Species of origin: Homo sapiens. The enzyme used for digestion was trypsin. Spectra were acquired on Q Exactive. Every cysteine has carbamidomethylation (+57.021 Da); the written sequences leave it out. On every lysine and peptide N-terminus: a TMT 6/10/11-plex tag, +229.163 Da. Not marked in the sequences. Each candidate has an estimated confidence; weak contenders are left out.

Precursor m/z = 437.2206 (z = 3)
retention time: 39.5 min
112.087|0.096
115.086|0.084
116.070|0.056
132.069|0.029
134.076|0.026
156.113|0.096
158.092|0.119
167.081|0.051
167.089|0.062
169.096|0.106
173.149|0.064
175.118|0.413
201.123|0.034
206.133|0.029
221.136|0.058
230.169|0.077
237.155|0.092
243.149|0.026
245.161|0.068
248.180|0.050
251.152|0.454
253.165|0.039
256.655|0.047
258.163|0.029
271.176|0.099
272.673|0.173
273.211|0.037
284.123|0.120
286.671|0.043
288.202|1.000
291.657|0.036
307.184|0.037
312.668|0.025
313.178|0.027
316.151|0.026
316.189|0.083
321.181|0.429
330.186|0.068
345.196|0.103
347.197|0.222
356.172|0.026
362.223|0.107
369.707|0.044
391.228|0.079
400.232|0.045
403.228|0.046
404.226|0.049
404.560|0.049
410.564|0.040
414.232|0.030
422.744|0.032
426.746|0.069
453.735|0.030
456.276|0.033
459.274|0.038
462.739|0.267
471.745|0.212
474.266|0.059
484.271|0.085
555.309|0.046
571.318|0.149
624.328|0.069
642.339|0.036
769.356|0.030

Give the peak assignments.
175.118 is y1, 288.202 is y2, 403.228 is y3, 474.266 is y4, 571.318 is y5, 345.196 is b1, 251.152 is b2^2, 286.671 is b3^2, 158.092 is y1-17, 271.176 is y2-17, 484.271 is b2-17, 555.309 is b3-17, 321.181 is b4-98^2, 369.707 is b5-98^2, 462.739 is b7-98^2, 404.560 is parent-98^3, 169.096 is internal-PA, 284.123 is internal-PAD, 112.087 is immonium R-17, 230.169 is cleaved tag

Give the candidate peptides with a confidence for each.
DRAS[+79.9663]PADLR
Confidence: 99%

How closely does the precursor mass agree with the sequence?
The error is +0.7 ppm relative to the theoretical m/z of 437.2203.